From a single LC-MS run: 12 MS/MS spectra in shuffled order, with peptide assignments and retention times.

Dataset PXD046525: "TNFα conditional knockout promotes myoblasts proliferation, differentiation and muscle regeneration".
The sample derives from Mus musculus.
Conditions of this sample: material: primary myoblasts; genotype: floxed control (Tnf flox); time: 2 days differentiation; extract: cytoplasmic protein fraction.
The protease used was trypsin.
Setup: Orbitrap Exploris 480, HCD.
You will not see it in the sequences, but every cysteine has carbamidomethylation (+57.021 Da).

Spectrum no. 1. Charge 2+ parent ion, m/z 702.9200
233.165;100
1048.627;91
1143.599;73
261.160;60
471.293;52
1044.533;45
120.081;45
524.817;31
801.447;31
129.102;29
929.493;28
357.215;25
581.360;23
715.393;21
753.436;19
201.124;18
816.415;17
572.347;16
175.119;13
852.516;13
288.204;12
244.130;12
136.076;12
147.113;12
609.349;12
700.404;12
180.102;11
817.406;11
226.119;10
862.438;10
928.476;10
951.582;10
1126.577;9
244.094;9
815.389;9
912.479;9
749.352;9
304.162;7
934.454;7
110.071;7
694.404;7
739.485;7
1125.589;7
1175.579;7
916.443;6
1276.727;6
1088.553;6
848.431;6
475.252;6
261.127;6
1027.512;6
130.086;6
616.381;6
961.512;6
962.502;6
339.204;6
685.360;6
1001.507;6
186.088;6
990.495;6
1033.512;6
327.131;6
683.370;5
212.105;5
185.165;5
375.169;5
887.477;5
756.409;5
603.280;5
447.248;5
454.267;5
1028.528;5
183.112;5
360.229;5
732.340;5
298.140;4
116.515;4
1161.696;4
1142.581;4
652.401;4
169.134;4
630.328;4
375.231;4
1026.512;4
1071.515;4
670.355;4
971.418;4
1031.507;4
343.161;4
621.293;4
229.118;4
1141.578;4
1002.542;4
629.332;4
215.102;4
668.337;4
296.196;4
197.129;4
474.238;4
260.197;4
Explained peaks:
175.119 y1
375.231 y3
616.381 y5
753.436 y6
852.516 y7
951.582 y8
1048.627 y9
524.817 y9^2+
1161.696 y10
581.360 y10^2+
1276.727 y11
244.130 b2
357.215 b3
454.267 b4
652.401 b6
572.347 b10^2+
471.293 y4-17
226.119 b2-18
339.204 b3-18
694.404 parent-17^2+
296.196 internal PVV
110.071 H immonium
Sequence: KDIPVVHQLLSR
Reliability: confident, 99%
Lower-ranked matches: none in contention
Another precursor seems to contribute: FIVDQTQTPNLK, charge 2, m/z 702.38; its peaks: y1 147.113, y2 260.197, b2 261.160, b3 360.229, b4 475.252, y6 700.404, y7 801.447, y9 1044.533, y10 1143.599
tR = 44.4 min

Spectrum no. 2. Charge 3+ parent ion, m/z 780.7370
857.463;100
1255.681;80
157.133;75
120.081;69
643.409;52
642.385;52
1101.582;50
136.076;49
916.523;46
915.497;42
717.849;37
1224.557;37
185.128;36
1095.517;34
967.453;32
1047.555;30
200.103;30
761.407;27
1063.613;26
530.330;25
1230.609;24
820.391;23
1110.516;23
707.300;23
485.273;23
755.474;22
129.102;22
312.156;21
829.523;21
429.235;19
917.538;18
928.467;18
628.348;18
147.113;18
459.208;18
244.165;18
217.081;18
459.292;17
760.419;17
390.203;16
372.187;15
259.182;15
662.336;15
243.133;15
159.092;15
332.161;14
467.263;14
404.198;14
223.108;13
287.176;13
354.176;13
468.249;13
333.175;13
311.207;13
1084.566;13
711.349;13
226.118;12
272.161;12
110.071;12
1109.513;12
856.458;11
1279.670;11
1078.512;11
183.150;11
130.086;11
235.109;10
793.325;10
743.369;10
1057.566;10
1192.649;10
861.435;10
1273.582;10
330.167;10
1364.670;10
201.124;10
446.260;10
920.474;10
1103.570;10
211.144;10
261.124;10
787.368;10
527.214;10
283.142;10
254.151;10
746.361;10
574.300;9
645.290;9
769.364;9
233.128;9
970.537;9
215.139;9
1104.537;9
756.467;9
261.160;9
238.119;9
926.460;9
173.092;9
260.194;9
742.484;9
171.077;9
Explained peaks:
147.113 y1
260.194 y2
459.292 y4
530.330 y5
643.409 y6
742.484 y7
829.523 y8
1063.613 y10
1192.649 y11
1279.670 y12
928.467 y17^2+
200.103 b2
372.187 b4
485.273 b5
129.102 y1-18
130.086 y1-17
283.142 b3-18
354.176 b4-18
467.263 b5-18
468.249 b5-17
332.161 internal PYA
120.081 F immonium
136.076 Y immonium
Sequence: AQTALPYAMNSEFSSVLAAQLK
Reliability: confident, 99%
Lower-ranked matches: none in contention
tR = 85.3 min

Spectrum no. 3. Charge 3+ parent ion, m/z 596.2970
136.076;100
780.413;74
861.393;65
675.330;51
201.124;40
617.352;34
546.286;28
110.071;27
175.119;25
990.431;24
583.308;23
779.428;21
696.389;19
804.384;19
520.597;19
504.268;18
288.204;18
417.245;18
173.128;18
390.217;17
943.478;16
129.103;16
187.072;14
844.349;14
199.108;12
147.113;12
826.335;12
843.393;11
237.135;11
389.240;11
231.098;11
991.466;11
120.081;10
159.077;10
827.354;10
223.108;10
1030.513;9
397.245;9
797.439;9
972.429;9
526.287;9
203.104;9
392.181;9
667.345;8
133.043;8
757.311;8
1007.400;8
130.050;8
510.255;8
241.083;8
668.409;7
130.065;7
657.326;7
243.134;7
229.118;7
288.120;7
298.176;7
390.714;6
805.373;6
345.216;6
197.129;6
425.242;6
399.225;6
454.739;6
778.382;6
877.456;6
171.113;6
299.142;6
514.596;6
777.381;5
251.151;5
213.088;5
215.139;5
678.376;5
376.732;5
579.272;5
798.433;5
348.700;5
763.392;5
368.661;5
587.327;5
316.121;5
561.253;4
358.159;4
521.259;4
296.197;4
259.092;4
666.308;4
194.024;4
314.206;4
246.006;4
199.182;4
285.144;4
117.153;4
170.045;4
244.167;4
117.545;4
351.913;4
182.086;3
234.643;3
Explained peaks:
175.119 y1
288.204 y2
417.245 y3
546.286 y4
675.330 y5
861.393 y7
990.431 y8
199.108 b2
298.176 b3
397.245 b4
526.287 b5
583.308 b6
696.389 b7
797.439 b8
657.326 y5-18
972.429 y8-18
678.376 b7-18
779.428 b8-18
171.113 a2
288.120 internal TEG
296.197 internal PVV
399.225 internal VEGL
425.242 internal PVVE
Sequence: TPVVEGLTEGEEEELR
Reliability: confident, 99%
Lower-ranked matches: none in contention
Another precursor seems to contribute: VHSWSCSYYLDLEK, charge 3, m/z 596.27; its peaks: y1 147.113, b2 237.135, y3 389.240, y4 504.268, y5 617.352, b6 757.311, y6 780.413, y7 943.478, b8 1007.400, y8 1030.513
tR = 52.2 min

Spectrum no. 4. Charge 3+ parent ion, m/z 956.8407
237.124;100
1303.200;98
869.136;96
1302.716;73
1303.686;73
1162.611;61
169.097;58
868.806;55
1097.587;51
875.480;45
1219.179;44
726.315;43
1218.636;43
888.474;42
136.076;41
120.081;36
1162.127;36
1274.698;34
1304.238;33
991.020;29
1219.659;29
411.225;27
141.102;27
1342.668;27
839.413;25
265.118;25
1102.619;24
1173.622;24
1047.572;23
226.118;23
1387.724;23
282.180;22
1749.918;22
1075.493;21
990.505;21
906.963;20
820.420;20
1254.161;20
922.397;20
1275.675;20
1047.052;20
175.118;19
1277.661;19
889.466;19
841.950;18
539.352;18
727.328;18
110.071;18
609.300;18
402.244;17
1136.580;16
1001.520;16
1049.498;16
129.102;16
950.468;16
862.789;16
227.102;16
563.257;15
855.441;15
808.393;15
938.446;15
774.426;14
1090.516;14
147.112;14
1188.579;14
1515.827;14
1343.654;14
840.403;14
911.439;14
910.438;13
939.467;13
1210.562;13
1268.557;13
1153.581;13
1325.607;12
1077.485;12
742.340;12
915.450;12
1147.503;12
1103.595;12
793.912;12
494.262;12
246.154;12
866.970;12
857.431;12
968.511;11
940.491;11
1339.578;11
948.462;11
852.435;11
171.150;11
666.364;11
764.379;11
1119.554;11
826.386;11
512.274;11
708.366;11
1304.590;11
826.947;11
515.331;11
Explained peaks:
175.118 y1
246.154 y2
402.244 y4
515.331 y5
774.426 y7
888.474 y8
1102.619 y10
1173.622 y11
1274.698 y12
1515.827 y14
826.947 y15^2+
1749.918 y16
875.480 y16^2+
1047.052 y19^2+
1097.587 y20^2+
1162.127 y21^2+
1218.636 y22^2+
1254.161 y23^2+
1302.716 y24^2+
265.118 b2
889.466 b8
990.505 b9
1119.554 b10
991.020 b18^2+
866.970 y16-17^2+
1153.581 y21-17^2+
839.413 b15-18^2+
1303.686 b24-17^2+
237.124 a2
282.180 internal PAL
411.225 internal PALE
512.274 internal PALET
110.071 H immonium
136.076 Y immonium
Sequence: TYPALETLTEPHQLTATLNCVIGVAR
Reliability: confident, 99%
Lower-ranked matches: none in contention
tR = 84.8 min

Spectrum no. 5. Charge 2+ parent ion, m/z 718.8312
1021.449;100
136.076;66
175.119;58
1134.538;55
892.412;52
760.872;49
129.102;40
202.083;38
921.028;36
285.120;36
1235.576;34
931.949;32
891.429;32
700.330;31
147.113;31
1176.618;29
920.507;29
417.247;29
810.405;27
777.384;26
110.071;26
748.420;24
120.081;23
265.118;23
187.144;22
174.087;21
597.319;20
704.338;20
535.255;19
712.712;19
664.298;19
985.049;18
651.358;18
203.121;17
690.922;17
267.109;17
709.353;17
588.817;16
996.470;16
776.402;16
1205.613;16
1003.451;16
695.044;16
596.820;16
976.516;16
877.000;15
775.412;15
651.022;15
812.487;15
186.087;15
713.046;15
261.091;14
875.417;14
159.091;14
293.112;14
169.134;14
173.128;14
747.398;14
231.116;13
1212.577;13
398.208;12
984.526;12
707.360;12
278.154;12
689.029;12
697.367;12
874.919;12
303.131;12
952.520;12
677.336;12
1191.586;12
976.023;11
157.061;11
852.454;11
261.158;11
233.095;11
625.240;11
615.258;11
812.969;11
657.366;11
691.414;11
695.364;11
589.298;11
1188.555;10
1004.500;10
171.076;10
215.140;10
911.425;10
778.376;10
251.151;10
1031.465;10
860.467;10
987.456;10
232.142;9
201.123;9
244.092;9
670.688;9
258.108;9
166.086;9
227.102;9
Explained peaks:
147.113 y1
278.154 y2
535.255 y4
664.298 y5
777.384 y6
892.412 y7
1021.449 y8
1134.538 y9
1235.576 y10
202.083 b2
303.131 b3
129.102 y1-18
1003.451 y8-18
285.120 b3-18
398.208 b4-18
174.087 a2
Sequence: NSTIEDLEQEMK
Reliability: confident, 99%
Lower-ranked matches: none in contention
tR = 53.4 min

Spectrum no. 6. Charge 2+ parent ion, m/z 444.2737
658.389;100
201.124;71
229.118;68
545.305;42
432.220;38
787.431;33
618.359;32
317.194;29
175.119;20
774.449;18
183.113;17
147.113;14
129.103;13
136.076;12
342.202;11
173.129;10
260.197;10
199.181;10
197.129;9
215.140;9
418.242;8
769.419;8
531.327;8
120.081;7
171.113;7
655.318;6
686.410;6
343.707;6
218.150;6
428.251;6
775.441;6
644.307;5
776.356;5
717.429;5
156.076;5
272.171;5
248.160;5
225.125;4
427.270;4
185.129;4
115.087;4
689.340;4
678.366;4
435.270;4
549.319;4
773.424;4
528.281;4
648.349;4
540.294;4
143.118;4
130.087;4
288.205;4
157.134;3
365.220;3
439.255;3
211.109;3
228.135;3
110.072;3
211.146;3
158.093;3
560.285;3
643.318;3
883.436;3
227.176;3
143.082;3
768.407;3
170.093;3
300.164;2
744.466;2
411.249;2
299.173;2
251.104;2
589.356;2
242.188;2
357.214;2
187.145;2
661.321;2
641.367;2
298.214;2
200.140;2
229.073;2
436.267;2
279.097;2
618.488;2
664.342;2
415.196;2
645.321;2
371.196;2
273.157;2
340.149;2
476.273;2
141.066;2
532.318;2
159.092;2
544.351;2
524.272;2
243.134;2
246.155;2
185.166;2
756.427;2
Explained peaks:
175.119 y1
246.155 y2
317.194 y3
418.242 y4
531.327 y5
618.359 y6
717.429 y7
774.449 y8
171.113 b2
357.214 b4
158.093 y1-17
300.164 y3-17
143.118 a2
242.188 a3
435.270 parent-18^2+
Sequence: LGVSLTAAR
Reliability: probable, 90%
Lower-ranked matches: none in contention
Another precursor seems to contribute: VELLDAAR, charge 2, m/z 443.75; its peaks: b2 229.118, b3 342.202, y4 432.220, y5 545.305, y6 658.389, y7 787.431
tR = 34.8 min

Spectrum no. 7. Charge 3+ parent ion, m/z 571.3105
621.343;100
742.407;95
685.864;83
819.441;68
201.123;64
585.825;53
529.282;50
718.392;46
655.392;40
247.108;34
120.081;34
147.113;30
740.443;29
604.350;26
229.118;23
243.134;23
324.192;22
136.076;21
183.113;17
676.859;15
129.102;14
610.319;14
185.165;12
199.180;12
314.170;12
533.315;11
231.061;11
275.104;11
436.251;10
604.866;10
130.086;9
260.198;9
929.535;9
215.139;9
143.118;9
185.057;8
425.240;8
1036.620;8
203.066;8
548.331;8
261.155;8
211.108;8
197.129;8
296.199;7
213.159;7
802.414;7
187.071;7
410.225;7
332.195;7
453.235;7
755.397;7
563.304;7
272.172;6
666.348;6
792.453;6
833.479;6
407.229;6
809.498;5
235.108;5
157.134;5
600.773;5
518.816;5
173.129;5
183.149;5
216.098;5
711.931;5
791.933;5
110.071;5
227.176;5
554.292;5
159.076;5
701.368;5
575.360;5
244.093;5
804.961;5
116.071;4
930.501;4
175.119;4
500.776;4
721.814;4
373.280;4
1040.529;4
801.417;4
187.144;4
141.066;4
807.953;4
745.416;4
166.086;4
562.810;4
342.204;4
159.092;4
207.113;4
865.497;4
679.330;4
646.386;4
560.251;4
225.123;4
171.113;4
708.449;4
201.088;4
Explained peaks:
175.119 y1
272.172 y2
436.251 y7^2+
500.776 y8^2+
529.282 y9^2+
585.825 y10^2+
621.343 y11^2+
685.864 y12^2+
742.407 y13^2+
791.933 y14^2+
229.118 b2
342.204 b3
755.397 y6-17
1040.529 y9-17
676.859 y12-18^2+
211.108 b2-18
324.192 b3-18
453.235 b4-18
201.123 a2
143.118 internal LG-28
159.076 internal GE-28
171.113 internal LG
185.165 internal VL-28
187.071 internal GE
201.088 internal EA
213.159 internal VL
215.139 internal LE-28
225.123 internal LE-18
243.134 internal LE
314.170 internal LEA
Sequence: EVLEALGEVMVNRPR
Reliability: confident, 99%
Lower-ranked matches: none in contention
tR = 65.6 min

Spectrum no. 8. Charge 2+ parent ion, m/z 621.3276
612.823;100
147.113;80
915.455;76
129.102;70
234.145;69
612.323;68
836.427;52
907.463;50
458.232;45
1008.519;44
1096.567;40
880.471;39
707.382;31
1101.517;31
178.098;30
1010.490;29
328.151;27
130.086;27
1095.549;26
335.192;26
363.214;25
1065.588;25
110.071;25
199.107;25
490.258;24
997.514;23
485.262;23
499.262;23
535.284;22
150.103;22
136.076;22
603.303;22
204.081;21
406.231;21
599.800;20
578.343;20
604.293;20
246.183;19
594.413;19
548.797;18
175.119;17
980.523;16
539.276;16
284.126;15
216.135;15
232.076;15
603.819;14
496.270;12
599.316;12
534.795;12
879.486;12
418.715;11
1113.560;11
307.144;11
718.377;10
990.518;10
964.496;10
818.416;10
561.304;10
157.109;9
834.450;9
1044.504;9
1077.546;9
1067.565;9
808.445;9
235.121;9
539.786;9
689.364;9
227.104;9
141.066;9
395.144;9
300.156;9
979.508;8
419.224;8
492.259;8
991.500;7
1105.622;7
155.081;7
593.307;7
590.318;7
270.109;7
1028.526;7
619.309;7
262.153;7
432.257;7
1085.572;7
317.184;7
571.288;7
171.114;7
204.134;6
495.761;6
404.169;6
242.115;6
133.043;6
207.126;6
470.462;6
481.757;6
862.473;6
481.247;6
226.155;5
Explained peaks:
147.113 y1
234.145 y2
335.192 y3
406.231 y4
1028.526 y10
578.343 b6
707.382 b7
836.427 b8
418.715 b8^2+
907.463 b9
1008.519 b10
1095.549 b11
129.102 y1-18
130.086 y1-17
216.135 y2-18
317.184 y3-18
689.364 b7-18
818.416 b8-18
991.500 b10-17
495.761 b10-18^2+
1077.546 b11-18
539.276 b11-18^2+
980.523 a10
612.323 parent-18^2+
612.823 parent-17^2+
300.156 internal GLE
Sequence: RGPPGLEEATSK
Reliability: confident, 99%
Lower-ranked matches: none in contention
tR = 13.6 min

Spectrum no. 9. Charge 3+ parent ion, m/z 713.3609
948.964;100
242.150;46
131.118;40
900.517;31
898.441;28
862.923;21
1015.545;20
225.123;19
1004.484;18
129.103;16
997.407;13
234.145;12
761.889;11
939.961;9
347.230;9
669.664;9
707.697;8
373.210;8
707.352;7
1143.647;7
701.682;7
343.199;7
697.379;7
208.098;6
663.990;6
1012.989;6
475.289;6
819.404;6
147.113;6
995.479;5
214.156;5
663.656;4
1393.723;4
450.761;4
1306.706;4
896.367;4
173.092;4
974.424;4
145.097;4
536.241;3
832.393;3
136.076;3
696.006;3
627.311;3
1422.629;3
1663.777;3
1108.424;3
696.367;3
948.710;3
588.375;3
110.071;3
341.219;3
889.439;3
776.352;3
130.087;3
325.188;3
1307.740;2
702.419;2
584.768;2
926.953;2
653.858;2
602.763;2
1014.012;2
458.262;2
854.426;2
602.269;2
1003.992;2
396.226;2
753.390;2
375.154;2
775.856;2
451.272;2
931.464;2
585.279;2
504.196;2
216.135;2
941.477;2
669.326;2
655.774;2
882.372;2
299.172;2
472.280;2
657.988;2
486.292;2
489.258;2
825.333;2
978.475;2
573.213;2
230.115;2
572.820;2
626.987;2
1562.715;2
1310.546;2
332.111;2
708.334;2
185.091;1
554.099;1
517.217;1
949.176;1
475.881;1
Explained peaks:
147.113 y1
234.145 y2
347.230 y3
475.289 y4
588.375 y5
702.419 y6
900.517 y8
450.761 y8^2+
1015.545 y9
1143.647 y10
1306.706 y11
653.858 y11^2+
1393.723 y12
697.379 y12^2+
761.889 y13^2+
819.404 y14^2+
862.923 y15^2+
898.441 y16^2+
948.964 y17^2+
1012.989 y18^2+
242.150 b2
343.199 b3
775.856 b14^2+
1663.777 b15
832.393 b15^2+
129.103 y1-18
130.087 y1-17
216.135 y2-18
458.262 y4-17
753.390 y13-17^2+
889.439 y16-18^2+
939.961 y17-18^2+
1003.992 y18-18^2+
1004.484 y18-17^2+
225.123 b2-17
325.188 b3-18
396.226 b4-18
214.156 a2
707.352 parent-18^3+
707.697 parent-17^3+
145.097 internal TA-28
173.092 internal TA
230.115 internal QT
332.111 internal SDE
375.154 internal TASD
136.076 Y immonium
776.352 b14^2+ 13C
Sequence: LQTASDESYKDPTNIQLSK
Reliability: confident, 99%
Lower-ranked matches: none in contention
tR = 33.1 min

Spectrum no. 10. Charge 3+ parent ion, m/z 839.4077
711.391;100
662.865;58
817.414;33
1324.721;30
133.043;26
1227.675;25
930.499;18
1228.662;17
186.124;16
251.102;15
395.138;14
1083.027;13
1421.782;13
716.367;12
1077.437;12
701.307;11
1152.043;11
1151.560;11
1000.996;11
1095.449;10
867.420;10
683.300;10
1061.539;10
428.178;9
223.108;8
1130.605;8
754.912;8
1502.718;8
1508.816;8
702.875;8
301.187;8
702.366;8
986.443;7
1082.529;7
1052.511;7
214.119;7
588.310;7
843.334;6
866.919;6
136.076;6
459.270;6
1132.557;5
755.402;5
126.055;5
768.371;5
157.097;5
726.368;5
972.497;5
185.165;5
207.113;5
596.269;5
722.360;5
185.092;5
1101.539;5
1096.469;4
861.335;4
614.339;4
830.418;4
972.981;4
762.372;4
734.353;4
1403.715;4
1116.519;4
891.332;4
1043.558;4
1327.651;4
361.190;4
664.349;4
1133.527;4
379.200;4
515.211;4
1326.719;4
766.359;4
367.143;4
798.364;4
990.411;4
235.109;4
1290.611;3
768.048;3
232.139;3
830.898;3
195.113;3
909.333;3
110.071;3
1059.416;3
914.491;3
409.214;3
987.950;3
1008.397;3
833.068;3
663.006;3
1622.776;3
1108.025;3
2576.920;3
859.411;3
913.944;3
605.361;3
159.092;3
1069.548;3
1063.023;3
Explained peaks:
232.139 y2
459.270 y4
588.310 y5
716.367 y6
817.414 y7
409.214 y7^2+
930.499 y8
1130.605 y10
1227.675 y11
614.339 y11^2+
1324.721 y12
662.865 y12^2+
1421.782 y13
711.391 y13^2+
1508.816 y14
754.912 y14^2+
1061.539 y21^2+
235.109 b2
395.138 b3
909.333 b9
1008.397 b10
1095.449 b11
702.875 y13-17^2+
1132.557 y22-18^2+
891.332 b9-18
990.411 b10-18
1077.437 b11-18
207.113 a2
367.143 a3
157.097 internal SP-28
185.092 internal SP
195.113 internal PP
379.200 internal SPPP
428.178 internal PGGTD
515.211 internal PGGTDS
133.043 C(cam) immonium
Sequence: SFCPGGTDSVSPPPSIITQENLGR
Reliability: confident, 99%
Lower-ranked matches: none in contention
tR = 65.8 min

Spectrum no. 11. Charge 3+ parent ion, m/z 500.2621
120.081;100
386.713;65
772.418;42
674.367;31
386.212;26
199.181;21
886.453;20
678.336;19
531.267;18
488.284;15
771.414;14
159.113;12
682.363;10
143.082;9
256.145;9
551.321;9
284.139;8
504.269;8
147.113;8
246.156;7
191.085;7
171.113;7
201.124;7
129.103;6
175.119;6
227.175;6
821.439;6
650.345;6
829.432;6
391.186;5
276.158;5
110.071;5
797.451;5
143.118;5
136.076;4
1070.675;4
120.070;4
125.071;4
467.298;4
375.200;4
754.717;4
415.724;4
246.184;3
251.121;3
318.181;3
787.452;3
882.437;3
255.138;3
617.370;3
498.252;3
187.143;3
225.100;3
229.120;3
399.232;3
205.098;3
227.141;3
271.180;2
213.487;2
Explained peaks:
147.113 y1
276.158 y2
391.186 y3
504.269 y4
674.367 y6
821.439 y7
531.267 b4
678.336 b5
882.437 b7
498.252 b8^2+
129.103 y1-18
650.345 a5
120.081 F immonium
136.076 Y immonium
Sequence: RPYNFFGILDEK
Reliability: confident, 99%
Lower-ranked matches: none in contention
Another precursor seems to contribute: LGFMSAFVK, charge 2, m/z 500.27; its peaks: b2 171.113, y2 246.184, b3 318.181, y5 551.321, y6 682.363, y7 829.432, y8 886.453
tR = 71.4 min

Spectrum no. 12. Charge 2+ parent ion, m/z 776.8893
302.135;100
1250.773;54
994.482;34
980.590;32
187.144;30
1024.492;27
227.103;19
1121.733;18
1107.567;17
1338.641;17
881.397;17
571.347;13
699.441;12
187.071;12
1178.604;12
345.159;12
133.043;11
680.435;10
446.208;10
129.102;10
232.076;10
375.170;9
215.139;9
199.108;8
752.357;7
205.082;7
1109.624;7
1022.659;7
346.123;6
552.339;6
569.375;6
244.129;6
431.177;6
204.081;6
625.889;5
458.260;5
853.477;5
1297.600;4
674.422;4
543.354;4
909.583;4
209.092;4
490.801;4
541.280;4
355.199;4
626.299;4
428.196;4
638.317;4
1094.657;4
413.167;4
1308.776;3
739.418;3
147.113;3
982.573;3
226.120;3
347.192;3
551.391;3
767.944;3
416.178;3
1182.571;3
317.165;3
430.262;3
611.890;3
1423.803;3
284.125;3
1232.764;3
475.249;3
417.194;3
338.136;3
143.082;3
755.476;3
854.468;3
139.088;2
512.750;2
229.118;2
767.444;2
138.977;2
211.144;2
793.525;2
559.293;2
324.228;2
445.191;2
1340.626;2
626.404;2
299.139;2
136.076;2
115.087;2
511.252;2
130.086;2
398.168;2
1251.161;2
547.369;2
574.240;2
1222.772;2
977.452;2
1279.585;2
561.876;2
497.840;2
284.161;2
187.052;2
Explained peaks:
147.113 y1
347.192 y3
475.249 y4
638.317 y5
752.357 y6
881.397 y7
994.482 y8
1107.567 y9
1178.604 y10
1338.641 y11
215.139 b2
375.170 b3
446.208 b4
559.293 b5
129.102 y1-18
130.086 y1-17
977.452 y8-17
428.196 b4-18
541.280 b5-18
187.144 a2
345.159 internal ICA
133.043 C(cam) immonium
136.076 Y immonium
Sequence: TICAILENYQAEK
Reliability: confident, 99%
Lower-ranked matches: none in contention
Another precursor seems to contribute: TEDVEPQSVPLLAR, charge 2, m/z 777.41; its peaks: b3 346.123, b4 445.191, y5 569.375, b5 574.240, y7 755.476, y9 980.590
tR = 55.9 min